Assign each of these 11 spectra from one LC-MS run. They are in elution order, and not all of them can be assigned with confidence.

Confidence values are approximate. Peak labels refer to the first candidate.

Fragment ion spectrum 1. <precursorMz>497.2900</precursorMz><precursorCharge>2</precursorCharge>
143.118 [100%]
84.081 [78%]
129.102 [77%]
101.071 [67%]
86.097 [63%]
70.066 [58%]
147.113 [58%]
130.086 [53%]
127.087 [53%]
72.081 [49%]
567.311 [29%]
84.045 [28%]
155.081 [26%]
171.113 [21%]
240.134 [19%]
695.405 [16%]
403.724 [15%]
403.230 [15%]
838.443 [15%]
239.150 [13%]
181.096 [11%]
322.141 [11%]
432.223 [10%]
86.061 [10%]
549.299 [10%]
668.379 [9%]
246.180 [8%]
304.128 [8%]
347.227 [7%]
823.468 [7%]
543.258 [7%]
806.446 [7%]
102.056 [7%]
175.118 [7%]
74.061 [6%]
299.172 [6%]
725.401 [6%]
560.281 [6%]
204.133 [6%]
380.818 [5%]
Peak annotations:
m/z 147.113: y1
m/z 246.180: y2
m/z 347.227: y3
m/z 567.311: y5
m/z 695.405: y6
m/z 823.468: y7
m/z 171.113: b2
m/z 299.172: b3
m/z 129.102: y1-H2O
m/z 130.086: y1-NH3
m/z 549.299: y5-H2O
m/z 806.446: y7-NH3
m/z 403.230: y7-H2O 2+
m/z 403.724: y7-NH3 2+
m/z 143.118: a2
m/z 304.128: internal GYT-H2O
m/z 322.141: internal GYT
m/z 72.081: immonium V
m/z 74.061: immonium T
m/z 84.045: immonium Q-NH3
m/z 84.081: immonium K-NH3
m/z 86.097: immonium L/I
m/z 101.071: immonium Q
Hits:
- GLQKGYTVK - strong, 95%
Theoretical neutral mass: 992.5655 Da | Precursor error: -0.0 ppm

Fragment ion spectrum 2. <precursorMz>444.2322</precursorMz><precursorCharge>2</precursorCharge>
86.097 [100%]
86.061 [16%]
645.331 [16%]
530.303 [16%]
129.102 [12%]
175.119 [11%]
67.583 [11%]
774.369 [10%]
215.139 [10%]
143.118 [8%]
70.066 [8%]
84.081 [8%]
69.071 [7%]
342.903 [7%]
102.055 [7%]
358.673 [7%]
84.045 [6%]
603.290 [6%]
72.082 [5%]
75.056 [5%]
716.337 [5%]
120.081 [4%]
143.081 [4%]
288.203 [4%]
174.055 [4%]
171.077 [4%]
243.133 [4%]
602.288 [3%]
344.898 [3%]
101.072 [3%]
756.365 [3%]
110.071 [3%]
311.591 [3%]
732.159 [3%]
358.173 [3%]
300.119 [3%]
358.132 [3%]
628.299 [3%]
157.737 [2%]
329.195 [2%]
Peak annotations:
m/z 175.119: y1
m/z 288.203: y2
m/z 530.303: y4
m/z 645.331: y5
m/z 774.369: y6
m/z 243.133: b2
m/z 628.299: y5-NH3
m/z 756.365: y6-H2O
m/z 215.139: a2
m/z 84.045: immonium E-H2O
m/z 86.097: immonium L/I
m/z 101.072: immonium Q
m/z 102.055: immonium E
Hits:
- IEDNQIR - strong, 90%
Theoretical neutral mass: 886.4508 Da | Precursor error: -1.1 ppm

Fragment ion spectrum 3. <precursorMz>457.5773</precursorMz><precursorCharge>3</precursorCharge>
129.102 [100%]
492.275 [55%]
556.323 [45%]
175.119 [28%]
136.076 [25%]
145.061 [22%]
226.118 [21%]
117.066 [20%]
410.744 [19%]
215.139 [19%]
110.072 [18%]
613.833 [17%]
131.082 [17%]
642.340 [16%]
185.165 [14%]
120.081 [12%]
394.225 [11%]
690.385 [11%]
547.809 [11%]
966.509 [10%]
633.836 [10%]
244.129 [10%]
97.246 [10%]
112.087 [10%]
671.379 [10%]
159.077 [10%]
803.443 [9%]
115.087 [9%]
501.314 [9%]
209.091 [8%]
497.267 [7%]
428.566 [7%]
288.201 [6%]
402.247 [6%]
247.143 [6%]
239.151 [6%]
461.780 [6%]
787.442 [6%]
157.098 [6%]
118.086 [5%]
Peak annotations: no assignments
Hits: none found

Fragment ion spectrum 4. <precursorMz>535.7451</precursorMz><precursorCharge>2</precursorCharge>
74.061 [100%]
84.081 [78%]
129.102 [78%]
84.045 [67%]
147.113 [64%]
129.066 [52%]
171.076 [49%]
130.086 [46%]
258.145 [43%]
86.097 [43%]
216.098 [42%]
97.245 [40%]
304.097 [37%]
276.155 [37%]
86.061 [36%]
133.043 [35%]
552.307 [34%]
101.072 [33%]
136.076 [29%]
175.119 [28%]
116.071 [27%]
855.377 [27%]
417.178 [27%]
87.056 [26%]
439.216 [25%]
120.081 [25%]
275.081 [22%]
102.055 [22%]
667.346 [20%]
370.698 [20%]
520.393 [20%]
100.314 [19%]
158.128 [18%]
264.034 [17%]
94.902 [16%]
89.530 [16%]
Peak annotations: no assignments
Hits: unidentified

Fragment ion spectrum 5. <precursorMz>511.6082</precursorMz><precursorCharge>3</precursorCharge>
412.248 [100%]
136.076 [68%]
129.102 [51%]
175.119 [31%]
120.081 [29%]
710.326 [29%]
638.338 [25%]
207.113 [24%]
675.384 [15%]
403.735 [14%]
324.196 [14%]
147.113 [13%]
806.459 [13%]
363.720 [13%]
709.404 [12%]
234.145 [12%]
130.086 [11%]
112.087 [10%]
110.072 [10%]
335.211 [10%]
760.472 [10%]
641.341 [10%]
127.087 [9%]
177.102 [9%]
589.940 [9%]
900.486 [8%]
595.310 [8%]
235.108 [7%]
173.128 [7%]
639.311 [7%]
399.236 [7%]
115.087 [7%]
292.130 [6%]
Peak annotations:
m/z 175.119: y1
m/z 335.211: y5 2+
m/z 363.720: y6 2+
m/z 412.248: y7 2+
m/z 235.108: b2
m/z 292.130: b3
m/z 710.326: b6
m/z 709.404: y6-NH3
m/z 806.459: y7-NH3
m/z 403.735: y7-NH3 2+
m/z 641.341: y11-NH3 2+
m/z 207.113: a2
m/z 112.087: immonium R-NH3
m/z 120.081: immonium F
m/z 136.076: immonium Y
Hits:
- AYGFRDPGPQLRR - very strong, 98%
Theoretical neutral mass: 1531.8008 Da | Precursor error: +1.3 ppm

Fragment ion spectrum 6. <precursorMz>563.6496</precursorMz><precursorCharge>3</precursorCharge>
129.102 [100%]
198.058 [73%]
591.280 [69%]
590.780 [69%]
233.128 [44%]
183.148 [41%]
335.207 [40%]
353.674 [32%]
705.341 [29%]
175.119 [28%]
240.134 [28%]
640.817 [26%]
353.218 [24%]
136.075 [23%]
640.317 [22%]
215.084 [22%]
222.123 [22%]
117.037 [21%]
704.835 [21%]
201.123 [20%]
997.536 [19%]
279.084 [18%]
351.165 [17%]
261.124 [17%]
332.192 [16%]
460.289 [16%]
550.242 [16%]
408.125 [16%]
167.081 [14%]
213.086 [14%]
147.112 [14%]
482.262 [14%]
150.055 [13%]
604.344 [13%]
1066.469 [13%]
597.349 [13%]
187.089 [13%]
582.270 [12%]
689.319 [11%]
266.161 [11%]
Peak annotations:
m/z 147.112: y1
m/z 332.192: y3
m/z 460.289: y4
m/z 597.349: y5
m/z 997.536: y9
m/z 604.344: y11 2+
m/z 240.134: b2
m/z 353.218: b3
m/z 482.262: b4
m/z 129.102: y1-H2O
m/z 201.123: y2-NH3
m/z 222.123: b2-H2O
m/z 335.207: b3-H2O
Hits:
- [Gln->pyro-Glu]-QKLEPLGTELHKNAK - very strong, 99%
Theoretical neutral mass: 1687.9257 Da | Precursor error: +0.7 ppm

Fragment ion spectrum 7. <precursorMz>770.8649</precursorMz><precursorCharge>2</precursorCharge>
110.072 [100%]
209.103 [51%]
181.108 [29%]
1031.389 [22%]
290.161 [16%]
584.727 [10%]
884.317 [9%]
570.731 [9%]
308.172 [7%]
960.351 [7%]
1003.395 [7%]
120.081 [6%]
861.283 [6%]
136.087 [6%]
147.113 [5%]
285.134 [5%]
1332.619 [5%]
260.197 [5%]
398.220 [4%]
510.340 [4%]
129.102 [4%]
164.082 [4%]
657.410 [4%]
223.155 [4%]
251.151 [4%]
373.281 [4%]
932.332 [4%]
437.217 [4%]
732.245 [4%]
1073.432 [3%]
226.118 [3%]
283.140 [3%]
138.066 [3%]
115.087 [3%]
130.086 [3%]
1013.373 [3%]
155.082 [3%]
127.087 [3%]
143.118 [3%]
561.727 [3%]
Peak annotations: no assignments
Hits: not identified

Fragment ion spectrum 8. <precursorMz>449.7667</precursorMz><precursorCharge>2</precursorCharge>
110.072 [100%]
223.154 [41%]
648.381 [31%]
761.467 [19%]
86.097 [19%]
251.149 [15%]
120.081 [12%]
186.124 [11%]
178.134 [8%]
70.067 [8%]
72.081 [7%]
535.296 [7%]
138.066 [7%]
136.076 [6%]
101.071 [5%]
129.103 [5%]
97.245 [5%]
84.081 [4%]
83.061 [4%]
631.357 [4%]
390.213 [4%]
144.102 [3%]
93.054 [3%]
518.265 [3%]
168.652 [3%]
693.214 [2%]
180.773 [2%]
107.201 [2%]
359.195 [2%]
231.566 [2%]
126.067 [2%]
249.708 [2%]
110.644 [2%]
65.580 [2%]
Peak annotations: no assignments
Hits: unassigned

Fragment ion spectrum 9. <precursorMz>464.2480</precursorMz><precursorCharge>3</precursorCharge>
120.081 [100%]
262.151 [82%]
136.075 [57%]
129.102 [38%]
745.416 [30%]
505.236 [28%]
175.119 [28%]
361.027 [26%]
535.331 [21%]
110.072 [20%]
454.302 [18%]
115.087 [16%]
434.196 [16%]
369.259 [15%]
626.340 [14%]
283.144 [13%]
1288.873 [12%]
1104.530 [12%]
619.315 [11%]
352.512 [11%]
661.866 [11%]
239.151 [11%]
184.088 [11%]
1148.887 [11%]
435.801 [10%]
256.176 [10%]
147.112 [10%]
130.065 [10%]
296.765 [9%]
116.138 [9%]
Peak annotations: no assignments
Hits: unidentified

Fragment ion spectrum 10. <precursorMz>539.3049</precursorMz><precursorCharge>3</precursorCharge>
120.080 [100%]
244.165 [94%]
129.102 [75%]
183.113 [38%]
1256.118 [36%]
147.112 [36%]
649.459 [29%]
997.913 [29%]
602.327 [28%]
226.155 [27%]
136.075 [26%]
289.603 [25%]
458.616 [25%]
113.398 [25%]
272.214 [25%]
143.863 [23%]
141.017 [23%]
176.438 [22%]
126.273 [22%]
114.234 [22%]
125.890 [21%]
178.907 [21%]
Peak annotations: no assignments
Hits: no peptide assigned

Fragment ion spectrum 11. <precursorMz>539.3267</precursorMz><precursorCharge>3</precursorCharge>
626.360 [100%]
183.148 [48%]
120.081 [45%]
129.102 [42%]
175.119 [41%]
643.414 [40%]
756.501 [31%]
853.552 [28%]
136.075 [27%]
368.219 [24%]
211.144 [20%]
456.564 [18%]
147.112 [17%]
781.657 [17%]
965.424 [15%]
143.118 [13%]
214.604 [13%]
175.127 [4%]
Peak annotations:
m/z 175.119: y1
m/z 643.414: y5
m/z 756.501: y6
m/z 853.552: y7
m/z 626.360: b6
m/z 183.148: internal PI-CO
m/z 211.144: internal PI
Hits:
- RLLAGDHPIELLLR - strong, 90%
Theoretical neutral mass: 1614.9570 Da | Precursor error: +0.8 ppm

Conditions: Species of origin: Rattus rattus. Experimental condition: material: limb bone; extract: acid-insoluble guanidine hydrochloride extract. Protease: trypsin. Source instrument: Q Exactive HF.